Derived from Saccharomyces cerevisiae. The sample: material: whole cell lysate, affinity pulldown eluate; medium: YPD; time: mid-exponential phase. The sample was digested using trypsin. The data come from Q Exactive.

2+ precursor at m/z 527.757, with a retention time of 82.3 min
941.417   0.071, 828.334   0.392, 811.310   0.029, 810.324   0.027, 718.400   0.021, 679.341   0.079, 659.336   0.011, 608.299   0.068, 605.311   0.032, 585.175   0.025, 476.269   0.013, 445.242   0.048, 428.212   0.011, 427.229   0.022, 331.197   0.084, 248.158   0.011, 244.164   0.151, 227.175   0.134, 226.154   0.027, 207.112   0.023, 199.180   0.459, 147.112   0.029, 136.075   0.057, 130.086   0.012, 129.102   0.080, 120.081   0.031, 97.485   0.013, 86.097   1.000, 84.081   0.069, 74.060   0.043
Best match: ILC[Methylthio]AYNSPK
Certainty: 99%
Alternatives: none in contention
Modifications: methylthio (MMTS) blocking on C3
Chemical formula: C46H75N11O13S2
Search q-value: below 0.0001
Protein: Squalene epoxidase ERG1 (ERG1, P32476)
Location: 270-278
Species: Saccharomyces cerevisiae
Observed mass: 1053.499 Da
Fragment annotation: imm(K-NH3) = 84.08, imm(L/I) = 86.10, y1-H2O = 129.10, y1-NH3 = 130.09, imm(Y) = 136.08, y1 = 147.11, a2 = 199.18, y2-H2O = 226.15, b2 = 227.18, y2 = 244.16, y3 = 331.20, y4-H2O = 427.23, y4-NH3 = 428.21, y4 = 445.24, y5 = 608.30, y6 = 679.34, y7-H2O = 810.32, y7-NH3 = 811.31, y7 = 828.33, y8 = 941.42